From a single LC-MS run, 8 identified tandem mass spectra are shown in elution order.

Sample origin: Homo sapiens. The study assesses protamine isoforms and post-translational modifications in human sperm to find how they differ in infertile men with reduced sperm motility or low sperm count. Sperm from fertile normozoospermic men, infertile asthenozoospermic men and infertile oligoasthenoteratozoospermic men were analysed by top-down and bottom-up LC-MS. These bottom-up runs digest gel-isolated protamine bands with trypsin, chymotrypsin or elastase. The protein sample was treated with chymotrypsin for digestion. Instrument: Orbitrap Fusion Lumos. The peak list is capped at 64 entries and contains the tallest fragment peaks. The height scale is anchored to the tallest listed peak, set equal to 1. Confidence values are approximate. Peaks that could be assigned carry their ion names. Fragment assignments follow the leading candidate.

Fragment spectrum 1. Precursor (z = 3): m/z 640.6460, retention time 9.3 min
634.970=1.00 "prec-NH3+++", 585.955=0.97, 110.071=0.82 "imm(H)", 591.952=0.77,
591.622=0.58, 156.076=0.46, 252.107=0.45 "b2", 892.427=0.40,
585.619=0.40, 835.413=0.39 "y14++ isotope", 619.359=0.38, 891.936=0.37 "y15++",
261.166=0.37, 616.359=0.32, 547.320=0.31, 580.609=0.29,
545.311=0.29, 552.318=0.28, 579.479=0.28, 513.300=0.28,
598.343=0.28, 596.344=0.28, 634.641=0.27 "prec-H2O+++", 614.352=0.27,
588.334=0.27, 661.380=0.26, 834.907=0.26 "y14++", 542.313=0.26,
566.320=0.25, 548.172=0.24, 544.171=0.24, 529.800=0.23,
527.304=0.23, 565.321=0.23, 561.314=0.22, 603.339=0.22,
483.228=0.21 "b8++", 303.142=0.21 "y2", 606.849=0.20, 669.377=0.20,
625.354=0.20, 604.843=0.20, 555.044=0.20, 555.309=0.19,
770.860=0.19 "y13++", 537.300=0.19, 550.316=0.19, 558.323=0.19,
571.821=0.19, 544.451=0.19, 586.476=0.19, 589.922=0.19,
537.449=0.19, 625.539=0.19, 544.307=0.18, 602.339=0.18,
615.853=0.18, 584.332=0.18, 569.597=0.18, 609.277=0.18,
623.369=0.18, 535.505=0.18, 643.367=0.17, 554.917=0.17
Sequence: HNKQEGRDHDKSKGHF (0.90)
Measured neutral mass: 1918.916 Da
Stretches of unproven order: Q4-D8, H9-G14, H15-F16

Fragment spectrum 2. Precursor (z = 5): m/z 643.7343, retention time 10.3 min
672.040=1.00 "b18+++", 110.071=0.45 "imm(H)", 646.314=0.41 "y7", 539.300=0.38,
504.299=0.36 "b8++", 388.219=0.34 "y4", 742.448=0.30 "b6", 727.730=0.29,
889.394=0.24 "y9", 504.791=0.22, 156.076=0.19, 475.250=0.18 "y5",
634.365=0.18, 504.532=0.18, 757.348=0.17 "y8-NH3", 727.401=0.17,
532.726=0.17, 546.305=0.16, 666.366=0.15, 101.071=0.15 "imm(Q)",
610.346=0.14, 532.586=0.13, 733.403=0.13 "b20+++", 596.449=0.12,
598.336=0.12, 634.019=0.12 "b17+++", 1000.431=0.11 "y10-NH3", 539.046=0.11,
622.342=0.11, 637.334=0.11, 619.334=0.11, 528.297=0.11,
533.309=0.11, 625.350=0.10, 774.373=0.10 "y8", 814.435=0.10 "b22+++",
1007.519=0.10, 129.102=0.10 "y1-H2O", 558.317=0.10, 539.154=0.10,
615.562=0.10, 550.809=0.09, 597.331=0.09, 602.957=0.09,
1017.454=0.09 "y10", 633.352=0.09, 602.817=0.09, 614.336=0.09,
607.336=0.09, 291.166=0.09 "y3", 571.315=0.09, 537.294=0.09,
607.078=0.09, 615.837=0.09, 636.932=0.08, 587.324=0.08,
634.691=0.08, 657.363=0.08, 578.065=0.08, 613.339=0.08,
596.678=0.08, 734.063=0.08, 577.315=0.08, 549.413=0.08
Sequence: HRVVIHHKGGKAHRGTQNPSQDQGNSPSGK (0.90)
Measured neutral mass: 3213.635 Da
Stretches of unproven order: H1-H6, H7-K8, G9-Q17, P19-S20, G24-N25, S28-K30

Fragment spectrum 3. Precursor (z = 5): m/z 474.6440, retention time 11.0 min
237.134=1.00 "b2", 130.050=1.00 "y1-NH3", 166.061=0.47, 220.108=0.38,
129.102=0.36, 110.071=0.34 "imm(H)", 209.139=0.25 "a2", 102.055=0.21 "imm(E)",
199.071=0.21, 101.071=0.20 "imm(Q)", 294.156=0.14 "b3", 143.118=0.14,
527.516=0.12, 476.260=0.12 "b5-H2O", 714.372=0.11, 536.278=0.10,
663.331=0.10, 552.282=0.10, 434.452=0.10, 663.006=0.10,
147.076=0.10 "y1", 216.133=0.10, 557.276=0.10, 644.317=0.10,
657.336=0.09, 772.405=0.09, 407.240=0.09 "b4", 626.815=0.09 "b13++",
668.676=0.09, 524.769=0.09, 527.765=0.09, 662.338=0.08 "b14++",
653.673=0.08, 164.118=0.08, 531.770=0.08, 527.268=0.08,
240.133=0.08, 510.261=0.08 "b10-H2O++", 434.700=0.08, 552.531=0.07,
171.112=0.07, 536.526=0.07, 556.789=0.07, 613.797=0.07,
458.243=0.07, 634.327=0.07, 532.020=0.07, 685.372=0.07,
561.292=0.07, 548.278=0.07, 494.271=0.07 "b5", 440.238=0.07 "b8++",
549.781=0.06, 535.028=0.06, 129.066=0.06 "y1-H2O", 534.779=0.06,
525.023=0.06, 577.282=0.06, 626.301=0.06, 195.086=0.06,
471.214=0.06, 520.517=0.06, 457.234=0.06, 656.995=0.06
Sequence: VHGLSKEQASASGAQKGRTQGGSQ (0.90)
Measured neutral mass: 2368.184 Da
Stretches of unproven order: V1-H2, K6-Q8, A9-G13, Q15-S23

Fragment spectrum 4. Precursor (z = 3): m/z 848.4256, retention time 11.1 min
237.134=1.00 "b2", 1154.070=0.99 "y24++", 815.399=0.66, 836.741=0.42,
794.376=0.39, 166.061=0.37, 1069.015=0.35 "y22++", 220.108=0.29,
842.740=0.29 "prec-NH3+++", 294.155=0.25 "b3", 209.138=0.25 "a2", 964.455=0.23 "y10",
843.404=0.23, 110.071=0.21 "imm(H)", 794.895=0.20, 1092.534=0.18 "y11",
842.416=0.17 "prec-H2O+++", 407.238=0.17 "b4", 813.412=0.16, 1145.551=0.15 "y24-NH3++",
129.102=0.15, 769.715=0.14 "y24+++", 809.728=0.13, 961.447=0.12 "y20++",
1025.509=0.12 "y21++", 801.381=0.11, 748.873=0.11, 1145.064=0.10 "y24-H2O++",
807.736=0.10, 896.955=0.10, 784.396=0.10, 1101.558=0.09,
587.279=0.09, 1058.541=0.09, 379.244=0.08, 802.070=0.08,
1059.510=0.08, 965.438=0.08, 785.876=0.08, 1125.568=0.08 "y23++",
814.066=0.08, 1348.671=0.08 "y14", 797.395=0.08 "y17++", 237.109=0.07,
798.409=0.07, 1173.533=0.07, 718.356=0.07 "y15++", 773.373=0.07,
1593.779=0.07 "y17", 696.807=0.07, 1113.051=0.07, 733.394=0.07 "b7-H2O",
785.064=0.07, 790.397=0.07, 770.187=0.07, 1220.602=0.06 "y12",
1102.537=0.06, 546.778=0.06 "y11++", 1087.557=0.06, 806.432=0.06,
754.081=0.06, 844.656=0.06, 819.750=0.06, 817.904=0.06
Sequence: VHGLSKEQASASGAQKGRTQGGSQSS (0.90)
Measured neutral mass: 2542.255 Da
Stretches of unproven order: V1-H2, E7-A9, S10-A11, G13-A14, G17-S26

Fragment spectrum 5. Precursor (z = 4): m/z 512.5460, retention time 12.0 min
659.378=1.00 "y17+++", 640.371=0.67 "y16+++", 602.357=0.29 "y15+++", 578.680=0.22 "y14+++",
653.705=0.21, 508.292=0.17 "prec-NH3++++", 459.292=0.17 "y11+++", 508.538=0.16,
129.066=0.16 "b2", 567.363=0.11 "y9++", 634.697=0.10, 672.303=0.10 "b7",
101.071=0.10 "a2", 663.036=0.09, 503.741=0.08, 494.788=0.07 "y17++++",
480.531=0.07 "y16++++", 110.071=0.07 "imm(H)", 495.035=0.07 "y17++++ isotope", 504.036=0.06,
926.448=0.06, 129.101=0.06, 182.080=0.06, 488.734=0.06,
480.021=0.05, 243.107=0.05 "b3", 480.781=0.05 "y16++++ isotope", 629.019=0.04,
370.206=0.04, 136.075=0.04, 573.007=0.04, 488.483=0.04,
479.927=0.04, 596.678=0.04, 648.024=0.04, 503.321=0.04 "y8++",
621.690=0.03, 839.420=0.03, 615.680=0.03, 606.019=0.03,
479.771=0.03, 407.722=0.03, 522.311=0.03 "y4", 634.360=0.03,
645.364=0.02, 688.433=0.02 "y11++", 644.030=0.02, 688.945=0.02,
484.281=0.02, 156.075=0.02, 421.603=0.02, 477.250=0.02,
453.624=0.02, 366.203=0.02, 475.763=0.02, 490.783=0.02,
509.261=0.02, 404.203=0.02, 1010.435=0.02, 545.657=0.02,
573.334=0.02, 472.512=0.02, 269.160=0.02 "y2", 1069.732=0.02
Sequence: AGNASRDNKKTRIIPRHL (0.99)
Measured neutral mass: 2046.155 Da
Stretches of unproven order: S5-D7, N8-K9, T11-I14, P15-R16, H17-L18

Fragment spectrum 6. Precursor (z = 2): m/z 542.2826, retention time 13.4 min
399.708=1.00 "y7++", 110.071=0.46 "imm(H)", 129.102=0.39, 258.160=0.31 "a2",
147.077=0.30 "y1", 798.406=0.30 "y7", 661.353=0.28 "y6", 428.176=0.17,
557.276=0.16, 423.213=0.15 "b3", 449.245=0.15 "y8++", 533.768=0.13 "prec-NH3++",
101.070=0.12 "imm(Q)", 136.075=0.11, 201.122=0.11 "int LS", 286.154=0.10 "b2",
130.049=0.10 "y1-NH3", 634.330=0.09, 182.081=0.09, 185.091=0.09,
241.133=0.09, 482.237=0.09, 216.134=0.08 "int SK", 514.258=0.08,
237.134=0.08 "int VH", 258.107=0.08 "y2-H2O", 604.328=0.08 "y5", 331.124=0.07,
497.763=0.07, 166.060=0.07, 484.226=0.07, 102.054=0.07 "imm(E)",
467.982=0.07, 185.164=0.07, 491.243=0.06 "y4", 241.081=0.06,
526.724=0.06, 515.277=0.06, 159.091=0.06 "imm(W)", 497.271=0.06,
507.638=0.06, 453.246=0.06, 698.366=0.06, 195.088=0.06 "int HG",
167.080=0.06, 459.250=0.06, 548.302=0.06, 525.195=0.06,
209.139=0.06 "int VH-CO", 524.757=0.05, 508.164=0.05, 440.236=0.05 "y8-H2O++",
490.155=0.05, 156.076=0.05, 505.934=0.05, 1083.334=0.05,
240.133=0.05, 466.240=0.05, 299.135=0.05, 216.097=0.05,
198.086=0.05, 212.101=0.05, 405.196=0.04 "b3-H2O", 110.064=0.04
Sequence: WVHGLSKEQ (0.99)
Measured neutral mass: 1082.551 Da
Stretches of unproven order: S6-E8

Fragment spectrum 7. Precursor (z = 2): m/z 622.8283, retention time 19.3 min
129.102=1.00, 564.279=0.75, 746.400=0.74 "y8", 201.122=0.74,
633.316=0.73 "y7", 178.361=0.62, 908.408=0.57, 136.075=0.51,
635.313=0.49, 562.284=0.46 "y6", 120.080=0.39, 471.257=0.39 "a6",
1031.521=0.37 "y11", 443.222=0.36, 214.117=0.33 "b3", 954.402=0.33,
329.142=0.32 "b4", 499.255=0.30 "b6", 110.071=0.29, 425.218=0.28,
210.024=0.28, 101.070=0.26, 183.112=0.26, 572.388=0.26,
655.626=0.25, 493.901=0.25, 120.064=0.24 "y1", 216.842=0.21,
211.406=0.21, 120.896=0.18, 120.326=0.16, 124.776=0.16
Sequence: GGVDGLLAGGEKAT (0.90)
Measured neutral mass: 1243.642 Da
Stretches of unproven order: G1-V3, G5-L6, G9-A13

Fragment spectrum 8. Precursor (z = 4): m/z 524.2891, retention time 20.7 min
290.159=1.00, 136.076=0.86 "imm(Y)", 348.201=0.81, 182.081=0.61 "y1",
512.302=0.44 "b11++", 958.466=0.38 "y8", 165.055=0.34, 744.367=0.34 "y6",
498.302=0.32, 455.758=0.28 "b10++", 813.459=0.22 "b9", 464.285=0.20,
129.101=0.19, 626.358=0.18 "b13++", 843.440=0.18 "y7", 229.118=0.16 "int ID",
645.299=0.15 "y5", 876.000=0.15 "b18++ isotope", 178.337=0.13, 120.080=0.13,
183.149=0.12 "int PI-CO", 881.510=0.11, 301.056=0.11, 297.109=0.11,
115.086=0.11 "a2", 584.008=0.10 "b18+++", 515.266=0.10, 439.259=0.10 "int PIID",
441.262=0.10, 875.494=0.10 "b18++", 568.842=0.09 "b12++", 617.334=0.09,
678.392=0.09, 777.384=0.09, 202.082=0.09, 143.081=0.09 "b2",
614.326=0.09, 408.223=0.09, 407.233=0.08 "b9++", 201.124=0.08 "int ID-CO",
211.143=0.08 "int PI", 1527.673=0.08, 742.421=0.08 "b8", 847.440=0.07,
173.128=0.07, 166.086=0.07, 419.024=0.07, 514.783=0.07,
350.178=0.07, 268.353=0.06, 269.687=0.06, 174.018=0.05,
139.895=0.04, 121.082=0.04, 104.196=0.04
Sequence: AAKNKTGAAPIIDVVRSGYY (0.99)
Measured neutral mass: 2093.127 Da
Stretches of unproven order: K3-A8, R16-G18